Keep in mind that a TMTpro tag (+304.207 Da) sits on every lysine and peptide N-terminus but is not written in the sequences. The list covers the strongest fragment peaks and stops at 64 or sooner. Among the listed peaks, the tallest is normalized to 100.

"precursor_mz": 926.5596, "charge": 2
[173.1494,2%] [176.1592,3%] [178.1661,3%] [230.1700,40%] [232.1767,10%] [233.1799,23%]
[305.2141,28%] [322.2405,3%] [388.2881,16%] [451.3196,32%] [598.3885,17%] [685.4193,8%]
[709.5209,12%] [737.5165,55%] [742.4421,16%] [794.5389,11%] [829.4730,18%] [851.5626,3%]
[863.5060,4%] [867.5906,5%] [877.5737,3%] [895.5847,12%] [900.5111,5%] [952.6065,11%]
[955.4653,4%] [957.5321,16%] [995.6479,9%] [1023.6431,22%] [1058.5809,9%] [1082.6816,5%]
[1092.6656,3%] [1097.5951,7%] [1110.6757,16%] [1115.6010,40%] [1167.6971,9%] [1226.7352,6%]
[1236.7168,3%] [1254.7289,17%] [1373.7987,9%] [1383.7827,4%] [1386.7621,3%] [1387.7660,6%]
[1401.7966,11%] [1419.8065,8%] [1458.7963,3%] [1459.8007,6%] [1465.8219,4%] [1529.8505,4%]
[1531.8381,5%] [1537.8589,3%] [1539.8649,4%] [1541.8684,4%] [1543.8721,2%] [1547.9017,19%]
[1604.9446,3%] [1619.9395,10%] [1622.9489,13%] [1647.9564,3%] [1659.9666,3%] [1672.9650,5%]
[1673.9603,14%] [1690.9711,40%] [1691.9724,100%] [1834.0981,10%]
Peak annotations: y1 at 451.3196 | y2 at 598.3885 | y3 at 685.4193 | y5 at 900.5111 | y7 at 1058.5809 | y8 at 1115.6010 | b1 at 737.5165 | b2 at 794.5389 | b4 at 952.6065 | b6 at 1167.6971 | b7 at 1254.7289 | b8 at 1401.7966 | y8-H2O at 1097.5951 | b7-H2O at 1236.7168 | b8-H2O at 1383.7827 | a1 at 709.5209 | a7 at 1226.7352 | a8 at 1373.7987 | whole tag at 305.2141
What it could be:
1) KGASQSSFK - 0.60
2) KGASQSFSK - 0.10
The peaks leave doubt about the order of one residue pair.
Measured neutral mass: 1851.105 Da

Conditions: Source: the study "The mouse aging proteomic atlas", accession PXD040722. organism=Mus musculus. Sample conditions: strain: C57BL/6J; genotype: wild type; mixed in run: ages 6, 15, 24 and 30 months. enzyme=trypsin. The instrument used was Orbitrap Fusion Lumos.